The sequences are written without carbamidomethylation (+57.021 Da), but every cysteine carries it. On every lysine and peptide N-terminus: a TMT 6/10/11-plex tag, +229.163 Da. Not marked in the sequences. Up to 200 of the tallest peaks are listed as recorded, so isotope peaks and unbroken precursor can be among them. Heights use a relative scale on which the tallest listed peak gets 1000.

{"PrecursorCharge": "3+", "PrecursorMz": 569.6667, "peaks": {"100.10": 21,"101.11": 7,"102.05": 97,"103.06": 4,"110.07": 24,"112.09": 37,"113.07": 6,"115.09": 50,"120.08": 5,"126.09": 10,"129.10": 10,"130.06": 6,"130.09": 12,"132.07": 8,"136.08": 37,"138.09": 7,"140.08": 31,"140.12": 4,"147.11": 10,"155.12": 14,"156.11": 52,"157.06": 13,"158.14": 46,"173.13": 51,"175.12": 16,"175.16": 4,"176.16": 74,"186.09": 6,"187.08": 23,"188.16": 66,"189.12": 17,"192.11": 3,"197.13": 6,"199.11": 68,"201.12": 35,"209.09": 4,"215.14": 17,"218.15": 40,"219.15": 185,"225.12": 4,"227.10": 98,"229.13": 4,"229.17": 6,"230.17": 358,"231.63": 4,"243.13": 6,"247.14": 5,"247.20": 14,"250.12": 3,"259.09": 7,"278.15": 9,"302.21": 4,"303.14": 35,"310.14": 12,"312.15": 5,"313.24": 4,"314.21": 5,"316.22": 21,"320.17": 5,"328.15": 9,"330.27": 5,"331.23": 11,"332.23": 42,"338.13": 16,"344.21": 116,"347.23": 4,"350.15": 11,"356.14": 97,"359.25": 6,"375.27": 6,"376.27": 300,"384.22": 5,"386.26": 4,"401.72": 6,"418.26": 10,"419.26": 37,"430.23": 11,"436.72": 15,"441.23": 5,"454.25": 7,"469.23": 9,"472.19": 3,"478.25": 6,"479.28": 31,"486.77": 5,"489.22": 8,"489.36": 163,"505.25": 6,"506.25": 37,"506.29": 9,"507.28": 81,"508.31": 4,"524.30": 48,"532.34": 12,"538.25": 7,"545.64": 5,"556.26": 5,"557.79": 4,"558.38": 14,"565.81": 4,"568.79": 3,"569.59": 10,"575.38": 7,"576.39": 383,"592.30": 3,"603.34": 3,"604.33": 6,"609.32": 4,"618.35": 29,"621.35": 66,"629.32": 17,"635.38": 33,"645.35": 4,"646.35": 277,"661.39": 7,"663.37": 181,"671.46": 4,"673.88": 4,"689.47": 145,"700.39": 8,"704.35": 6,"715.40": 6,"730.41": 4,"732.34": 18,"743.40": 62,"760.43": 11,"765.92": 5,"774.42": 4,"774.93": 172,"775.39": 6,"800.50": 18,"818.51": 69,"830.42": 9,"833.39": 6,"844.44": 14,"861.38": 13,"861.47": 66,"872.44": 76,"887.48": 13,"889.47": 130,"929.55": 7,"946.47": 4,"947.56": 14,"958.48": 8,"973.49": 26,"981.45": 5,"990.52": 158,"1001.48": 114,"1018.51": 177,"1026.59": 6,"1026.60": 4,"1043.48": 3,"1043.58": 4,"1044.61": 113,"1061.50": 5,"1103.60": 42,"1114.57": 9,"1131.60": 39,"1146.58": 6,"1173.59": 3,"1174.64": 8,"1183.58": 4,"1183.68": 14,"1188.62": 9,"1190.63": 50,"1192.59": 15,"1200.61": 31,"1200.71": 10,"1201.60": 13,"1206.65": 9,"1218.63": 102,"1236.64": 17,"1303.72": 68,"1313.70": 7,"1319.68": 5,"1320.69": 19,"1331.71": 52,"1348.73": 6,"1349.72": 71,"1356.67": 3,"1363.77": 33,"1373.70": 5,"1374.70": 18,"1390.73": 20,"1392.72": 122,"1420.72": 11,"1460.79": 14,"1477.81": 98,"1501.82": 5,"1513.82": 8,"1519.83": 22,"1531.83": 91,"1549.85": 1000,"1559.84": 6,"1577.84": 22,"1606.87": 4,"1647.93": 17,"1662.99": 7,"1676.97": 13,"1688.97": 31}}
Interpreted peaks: {"376.27": "y1 +K", "489.36": "y2 +L", "576.39": "y3 +S", "689.47": "y4 +I", "818.51": "y5 +E", "947.56": "y6 +E", "1044.61": "y7 +P", "1200.71": "y8 +R", "1363.77": "y9 +Y", "344.21": "b1 +N", "507.28": "b2 +Y", "663.37": "b3 +R", "760.43": "b4 +P", "889.47": "b5 +E", "1018.51": "b6 +E", "1131.60": "b7 +I", "1218.63": "b8 +S", "1331.71": "b9 +L", "359.25": "y1-NH3", "558.38": "y3-H2O", "671.46": "y4-H2O", "800.50": "y5-H2O", "929.55": "y6-H2O", "1026.60": "y7-H2O", "1183.68": "y8-NH3", "673.88": "y9-NH3++", "646.35": "b3-NH3", "743.40": "b4-NH3", "872.44": "b5-NH3", "436.72": "b5-NH3++", "1001.48": "b6-NH3", "1114.57": "b7-NH3", "557.79": "b7-NH3++", "1200.61": "b8-H2O", "1313.70": "b9-H2O", "316.22": "a1", "479.28": "a2", "635.38": "a3", "861.47": "a5", "990.52": "a6", "1103.60": "a7", "1190.63": "a8", "1303.72": "a9", "173.13": "int IS-CO", "199.11": "int PE-CO", "201.12": "int IS", "209.09": "int PE-H2O", "215.14": "int EI-CO", "225.12": "int EI-H2O", "227.10": "int PE", "243.13": "int EI", "259.09": "int EE", "314.21": "int ISL", "320.17": "int YR", "338.13": "int PEE-H2O", "356.14": "int PEE", "469.23": "int PEEI", "556.26": "int PEEIS", "102.05": "E immonium", "112.09": "R-NH3 immonium", "136.08": "Y immonium", "230.17": "intact tag", "103.06": "E immonium M+1"}
Top hit: NYRPEEISLK - 0.99
PTMs: only the fixed ones; Calculated monoisotopic mass: 1705.9769 Da; Mass error: +0.8 ppm; Share of listed intensity explained: 55%; Protein: SHSP domain-containing protein (NEMVEDRAFT_v1g129111, A7SRS3); Taxon: Nematostella vectensis

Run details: The biological material was derived from Nematostella vectensis. Conditions of this sample: material: decellularized mesoglea (extracellular matrix). The digesting enzyme was trypsin. Note that the instrument was Q Exactive.